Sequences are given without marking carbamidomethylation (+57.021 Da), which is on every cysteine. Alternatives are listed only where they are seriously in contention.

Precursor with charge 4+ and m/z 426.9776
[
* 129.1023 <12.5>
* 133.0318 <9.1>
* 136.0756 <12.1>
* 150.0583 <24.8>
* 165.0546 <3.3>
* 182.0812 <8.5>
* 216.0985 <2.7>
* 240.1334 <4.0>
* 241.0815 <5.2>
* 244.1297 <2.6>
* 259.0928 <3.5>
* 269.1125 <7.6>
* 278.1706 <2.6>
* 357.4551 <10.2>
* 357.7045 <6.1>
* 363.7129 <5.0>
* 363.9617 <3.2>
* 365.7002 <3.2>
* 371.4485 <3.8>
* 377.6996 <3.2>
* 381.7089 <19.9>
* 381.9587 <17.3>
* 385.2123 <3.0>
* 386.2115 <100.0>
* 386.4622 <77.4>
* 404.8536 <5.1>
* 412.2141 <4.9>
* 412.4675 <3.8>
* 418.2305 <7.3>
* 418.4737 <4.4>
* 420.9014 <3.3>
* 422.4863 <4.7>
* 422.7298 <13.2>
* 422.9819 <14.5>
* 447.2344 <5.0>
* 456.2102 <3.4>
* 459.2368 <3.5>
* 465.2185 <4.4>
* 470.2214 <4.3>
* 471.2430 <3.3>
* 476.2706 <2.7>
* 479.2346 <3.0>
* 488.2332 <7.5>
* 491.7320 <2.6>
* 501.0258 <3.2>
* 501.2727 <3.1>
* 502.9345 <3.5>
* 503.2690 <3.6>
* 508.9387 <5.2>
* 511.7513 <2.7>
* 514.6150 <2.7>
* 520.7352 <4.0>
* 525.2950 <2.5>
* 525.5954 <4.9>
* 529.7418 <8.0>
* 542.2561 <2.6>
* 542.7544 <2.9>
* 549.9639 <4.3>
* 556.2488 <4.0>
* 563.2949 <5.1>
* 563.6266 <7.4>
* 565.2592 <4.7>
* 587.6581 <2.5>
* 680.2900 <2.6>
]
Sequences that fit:
  LRERQEAGGRVRDY (confidence 90%)
Molecular formula: C70H117N27O23
Monoisotopic mass: 1703.8816 Da
Bonds covered: 7 of 13
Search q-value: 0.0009
From protein: GTP-binding protein 1 (GTPBP1, O00178)
Protein positions: 134-147
Taxon: Homo sapiens
Precursor neutral mass: 1703.881 Da
Residues whose order the peaks leave open: L1-R2, E3-R4, A7-R10, R12-D13
Interpreted peaks:
136.0756,immonium Y
182.0812,y1
418.2305,b11^3
447.2344,y8^2
479.2346,y12^3
385.2123,b10^3
511.7513,y9^2
278.1706,b4^2

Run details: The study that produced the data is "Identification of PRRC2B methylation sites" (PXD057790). Source species: Homo sapiens. The sample: strain: HEK 293T; extract: chymotrypsin digest. Protease: chymotrypsin. The fragmentation method was HCD, and the measurements were made on Q Exactive.